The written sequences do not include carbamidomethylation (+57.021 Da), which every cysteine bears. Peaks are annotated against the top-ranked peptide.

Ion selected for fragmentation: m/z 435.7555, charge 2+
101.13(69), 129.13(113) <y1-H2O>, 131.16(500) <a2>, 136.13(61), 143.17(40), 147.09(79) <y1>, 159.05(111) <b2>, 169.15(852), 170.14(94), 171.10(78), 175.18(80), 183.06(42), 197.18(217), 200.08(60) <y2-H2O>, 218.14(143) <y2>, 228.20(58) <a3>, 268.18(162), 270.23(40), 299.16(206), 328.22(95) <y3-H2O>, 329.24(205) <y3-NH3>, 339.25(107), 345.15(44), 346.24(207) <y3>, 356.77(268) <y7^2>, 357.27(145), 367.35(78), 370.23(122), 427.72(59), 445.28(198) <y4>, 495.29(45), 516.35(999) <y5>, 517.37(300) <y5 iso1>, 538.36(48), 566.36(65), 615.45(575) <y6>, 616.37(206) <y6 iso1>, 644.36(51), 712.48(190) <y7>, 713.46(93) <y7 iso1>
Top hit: SAPVAVQAK, 0.99
PTMs: none
Molecular formula: C38H67N11O12
Precursor error: -0.7 ppm
Cleavages seen: 7 of 8
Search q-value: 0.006
Observed mass: 869.496 Da
Stretches of unproven order: S1-A2

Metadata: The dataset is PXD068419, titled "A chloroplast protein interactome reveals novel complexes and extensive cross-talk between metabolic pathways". Sampled organism(s): Chlamydomonas reinhardtii. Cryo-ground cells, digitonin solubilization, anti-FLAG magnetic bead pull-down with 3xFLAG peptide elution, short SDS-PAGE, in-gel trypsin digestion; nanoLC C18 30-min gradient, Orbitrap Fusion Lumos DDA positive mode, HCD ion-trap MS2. Sample details: material: cells; genotype: expressing Venus-3xFLAG-tagged chloroplast protein; treatment: anti-FLAG affinity purification; medium: TP medium, air bubbling, 150 umol photons m-2 s-1 light; extract: FLAG pull-down eluate, in-gel tryptic digest. The enzyme used for digestion was trypsin. Measured on Orbitrap Fusion Lumos. Fragments were measured at unit resolution, so match them within 0.5 m/z.